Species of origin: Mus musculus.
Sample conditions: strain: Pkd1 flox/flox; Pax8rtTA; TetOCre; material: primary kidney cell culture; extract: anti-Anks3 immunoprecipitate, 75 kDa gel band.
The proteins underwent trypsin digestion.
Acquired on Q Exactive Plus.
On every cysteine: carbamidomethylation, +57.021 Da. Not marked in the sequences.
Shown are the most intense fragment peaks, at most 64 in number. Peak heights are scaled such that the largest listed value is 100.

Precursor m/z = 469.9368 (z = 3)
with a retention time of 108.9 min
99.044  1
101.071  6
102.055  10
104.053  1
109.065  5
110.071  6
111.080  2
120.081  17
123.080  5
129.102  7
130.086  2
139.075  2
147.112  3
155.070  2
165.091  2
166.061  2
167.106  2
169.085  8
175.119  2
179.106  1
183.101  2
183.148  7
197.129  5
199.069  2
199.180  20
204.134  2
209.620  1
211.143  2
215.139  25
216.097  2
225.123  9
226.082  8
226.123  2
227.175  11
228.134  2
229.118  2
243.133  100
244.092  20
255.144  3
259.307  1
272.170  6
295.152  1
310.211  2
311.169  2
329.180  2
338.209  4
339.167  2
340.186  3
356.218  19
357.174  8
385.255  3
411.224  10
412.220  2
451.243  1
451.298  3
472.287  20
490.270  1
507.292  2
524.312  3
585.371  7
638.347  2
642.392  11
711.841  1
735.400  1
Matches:
#1 PLEALNQGLSLPR, probability 99%
Mods: none
Formula: C62H106N18O19
Theoretical neutral mass: 1406.7882 Da
Error: +0.3 ppm
Intensity explained: 22%
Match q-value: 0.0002
From protein: Twinkle mtDNA helicase (Twnk, Q8CIW5)
Position in protein: 343-355
Species: Mus musculus
Ion assignments: 101.071 immonium Q, 102.055 immonium E, 175.119 y1, 183.148 a2, 211.143 b2, 228.134 y4-NH3++, 255.144 y2-NH3, 272.170 y2, 340.186 b3, 385.255 y3, 411.224 b4, 472.287 y4, 524.312 b5, 585.371 y5, 638.347 b6, 642.392 y6